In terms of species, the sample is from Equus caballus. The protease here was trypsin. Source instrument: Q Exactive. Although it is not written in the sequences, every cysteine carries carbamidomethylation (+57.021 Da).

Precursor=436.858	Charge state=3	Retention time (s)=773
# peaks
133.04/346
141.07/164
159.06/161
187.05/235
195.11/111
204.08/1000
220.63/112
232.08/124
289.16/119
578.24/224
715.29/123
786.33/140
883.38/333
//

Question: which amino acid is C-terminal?
R (arginine).

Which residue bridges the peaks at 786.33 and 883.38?
Measured gap 97.05 versus residue mass 97.05: a match to proline (P).

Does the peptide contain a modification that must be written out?
No, there is none to report.

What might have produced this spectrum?
CAPPPAHCEGGR
Estimated probability: 0.99

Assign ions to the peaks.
{"133.04": "a(1)", "195.11": "internal PP", "204.08": "a(2)", "232.08": "b(2)", "289.16": "y(3)", "578.24": "y(5)", "715.29": "y(6)", "786.33": "y(7)", "883.38": "y(8)"}

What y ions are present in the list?
y3, y5, y6, y7 and y8.

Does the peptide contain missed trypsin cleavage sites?
It has none.

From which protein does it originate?
Serine protease HTRA1 (HTRA1, A0A3Q2H9Q8), residues 88 to 99.